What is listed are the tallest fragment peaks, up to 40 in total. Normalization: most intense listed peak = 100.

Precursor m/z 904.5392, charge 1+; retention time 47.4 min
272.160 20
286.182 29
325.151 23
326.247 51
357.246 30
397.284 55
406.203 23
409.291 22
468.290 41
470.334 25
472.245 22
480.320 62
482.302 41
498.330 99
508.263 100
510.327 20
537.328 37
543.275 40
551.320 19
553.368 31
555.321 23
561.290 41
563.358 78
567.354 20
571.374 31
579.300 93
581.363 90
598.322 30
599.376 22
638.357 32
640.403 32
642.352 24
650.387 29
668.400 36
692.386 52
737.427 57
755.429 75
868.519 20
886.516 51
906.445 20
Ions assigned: y5 at 508.263 | y6 +A at 579.300 | y7 +I at 692.386 | b3 +VLI at 326.247 | b4 +A at 397.284 | b5 +T at 498.330 | b6 +T at 599.376 | y6-H2O at 561.290 | b5-H2O at 480.320 | b6-H2O at 581.363 | b7-H2O at 668.400 | b8-H2O at 755.429 | a5 at 470.334 | int IAT at 286.182
Peptide matches:
* VLIATTSSL (99%)
Precursor error: +4.7 ppm | Intensity explained: 50% | Backbone bonds with an ion: 5 of 8 | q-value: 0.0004 | From protein: Probable maltase-glucoamylase 2 (MGAM2, Q2M2H8) | Protein's organism: Homo sapiens | Precursor neutral mass: 903.532 Da | Residues whose order the peaks leave open: V1-L2, S7-L9

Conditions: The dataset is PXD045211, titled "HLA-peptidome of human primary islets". Sample: Homo sapiens. Undigested sample; no protease applied. Mass spectrometer used: timsTOF SCP.